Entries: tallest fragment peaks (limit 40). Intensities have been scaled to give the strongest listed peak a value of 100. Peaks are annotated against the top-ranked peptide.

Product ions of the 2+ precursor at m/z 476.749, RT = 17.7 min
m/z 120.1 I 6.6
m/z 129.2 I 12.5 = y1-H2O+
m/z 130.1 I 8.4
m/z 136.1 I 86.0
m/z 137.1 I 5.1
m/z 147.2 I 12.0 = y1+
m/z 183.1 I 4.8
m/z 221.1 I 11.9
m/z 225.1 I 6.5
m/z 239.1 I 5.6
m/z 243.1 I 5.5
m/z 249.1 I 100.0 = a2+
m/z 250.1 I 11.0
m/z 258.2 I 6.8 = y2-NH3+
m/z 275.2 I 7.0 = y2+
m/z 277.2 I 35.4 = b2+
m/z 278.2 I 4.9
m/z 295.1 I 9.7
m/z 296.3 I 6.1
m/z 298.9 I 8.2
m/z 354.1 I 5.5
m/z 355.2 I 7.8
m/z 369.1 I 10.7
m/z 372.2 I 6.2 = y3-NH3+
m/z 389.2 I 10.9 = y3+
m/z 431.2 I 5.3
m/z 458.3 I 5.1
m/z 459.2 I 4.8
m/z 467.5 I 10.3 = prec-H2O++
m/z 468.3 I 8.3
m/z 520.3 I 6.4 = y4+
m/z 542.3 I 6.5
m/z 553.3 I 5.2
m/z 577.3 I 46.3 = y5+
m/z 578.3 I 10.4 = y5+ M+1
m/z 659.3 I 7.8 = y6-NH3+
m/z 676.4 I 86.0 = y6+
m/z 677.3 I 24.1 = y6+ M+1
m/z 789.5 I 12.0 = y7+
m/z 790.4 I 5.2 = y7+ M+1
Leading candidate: YLVGMNQK, firm, 99%
Intensity explained: 63% | Bonds covered: 7 of 7 | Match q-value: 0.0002 | Protein: N(4)-bis(aminopropyl)spermidine synthase C-terminal domain-containing protein (Ccel_1087, B8HZU6) | Protein's organism: Ruminiclostridium cellulolyticum

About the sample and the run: Recorded for this sample: organism: Ruminiclostridium cellulolyticum + Desulfovibrio vulgaris + Methanospirillum hungatei + Methanosaeta concilii; strain: H10 + Hildenborough + JF-1 + GP6; material: cells (quad-culture cell pellet); medium: modified VM medium with 10 g/L cellulose. Enzyme: trypsin. Setup: LTQ Orbitrap Elite, HCD. Fragment tolerance: 0.5 m/z.